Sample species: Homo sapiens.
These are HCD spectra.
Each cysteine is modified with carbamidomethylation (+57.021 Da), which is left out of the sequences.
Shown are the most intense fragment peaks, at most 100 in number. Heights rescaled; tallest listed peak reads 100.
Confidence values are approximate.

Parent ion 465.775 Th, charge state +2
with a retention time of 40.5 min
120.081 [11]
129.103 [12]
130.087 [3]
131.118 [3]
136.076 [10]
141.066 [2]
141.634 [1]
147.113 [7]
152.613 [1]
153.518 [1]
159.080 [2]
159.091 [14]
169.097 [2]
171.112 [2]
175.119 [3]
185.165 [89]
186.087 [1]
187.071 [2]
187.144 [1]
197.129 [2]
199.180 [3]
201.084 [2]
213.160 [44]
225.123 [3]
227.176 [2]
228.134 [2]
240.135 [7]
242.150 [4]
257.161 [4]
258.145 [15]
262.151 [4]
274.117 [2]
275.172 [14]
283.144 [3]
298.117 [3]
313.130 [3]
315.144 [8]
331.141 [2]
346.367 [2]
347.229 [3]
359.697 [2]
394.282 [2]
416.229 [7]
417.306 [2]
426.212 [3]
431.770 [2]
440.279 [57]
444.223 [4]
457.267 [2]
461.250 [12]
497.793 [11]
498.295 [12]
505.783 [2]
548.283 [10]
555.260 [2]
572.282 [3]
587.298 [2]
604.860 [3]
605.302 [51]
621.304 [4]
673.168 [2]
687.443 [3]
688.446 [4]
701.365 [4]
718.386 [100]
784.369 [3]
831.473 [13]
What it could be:
#1 VLLGSWQK - near certain, 99%
Modified residues: none
Intensity explained: 68%
Bonds covered: 7 of 7
Protein match: 26S proteasome non-ATPase regulatory subunit 7 (PSMD7, P51665)
Position in protein: 38-45
Neutral mass: 929.535 Da
Marked peaks: 718.386 [y6]; 185.165 [a2]; 605.302 [y5]; 213.160 [b2]; 258.145 [y2-NH3]; 159.091 [immonium W]; 275.172 [y2]; 831.473 [y7]; 461.250 [y3]; 129.103 [y1-H2O]; 548.283 [y4]; 315.144 [internal WQ]; 147.113 [y1]; 701.365 [y6-NH3]; 257.161 [y2-H2O]; 444.223 [y3-NH3]; 199.180 [internal LL-CO]; 313.130 [internal GSW-H2O]; 130.087 [y1-NH3]; 587.298 [y5-H2O]; 331.141 [internal GSW]; 171.112 [internal LG]; 227.176 [internal LL]; 274.117 [internal SW]; 359.697 [y6++]